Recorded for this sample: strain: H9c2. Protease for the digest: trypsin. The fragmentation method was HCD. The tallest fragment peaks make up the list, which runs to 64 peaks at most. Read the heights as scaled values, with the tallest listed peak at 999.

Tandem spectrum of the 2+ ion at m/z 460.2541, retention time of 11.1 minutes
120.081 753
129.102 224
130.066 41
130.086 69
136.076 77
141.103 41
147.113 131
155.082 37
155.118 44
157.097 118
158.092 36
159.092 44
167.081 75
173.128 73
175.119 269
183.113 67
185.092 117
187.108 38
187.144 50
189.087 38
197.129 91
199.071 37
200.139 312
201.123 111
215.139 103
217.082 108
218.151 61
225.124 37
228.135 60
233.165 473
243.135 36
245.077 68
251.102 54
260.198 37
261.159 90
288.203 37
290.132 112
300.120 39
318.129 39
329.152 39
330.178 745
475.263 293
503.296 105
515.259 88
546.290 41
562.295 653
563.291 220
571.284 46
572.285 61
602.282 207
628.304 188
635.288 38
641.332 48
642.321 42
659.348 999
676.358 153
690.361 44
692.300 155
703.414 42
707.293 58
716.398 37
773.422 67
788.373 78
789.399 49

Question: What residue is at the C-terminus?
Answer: The residue is arginine (R).

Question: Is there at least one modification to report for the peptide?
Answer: None to report.

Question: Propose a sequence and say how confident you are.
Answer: LFPSGGSVR
Probability: 0.99

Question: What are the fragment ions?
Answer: 659.35 [y7], 120.08 [immonium F], 330.18 [y7²⁺], 562.30 [y6], 233.17 [a2], 475.26 [y5], 175.12 [y1], 628.30 [b7-H2O], 157.10 [int. PS-CO], 185.09 [int. PS], 261.16 [b2], 167.08 [int. PS-H2O], 641.33 [y7-H2O], 642.32 [y7-NH3], 187.11 [int. SV], 158.09 [y1-NH3]

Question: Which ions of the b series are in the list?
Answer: b2.

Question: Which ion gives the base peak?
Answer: The signal at m/z 659.348 is annotated y7: the last 7 residues (PSGGSVR), charge 1+.

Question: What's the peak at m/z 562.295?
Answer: The peak at m/z 562.295 comes from y6, that is, the last 6 residues (SGGSVR), charge 1+.

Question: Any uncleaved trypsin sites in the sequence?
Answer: There are none.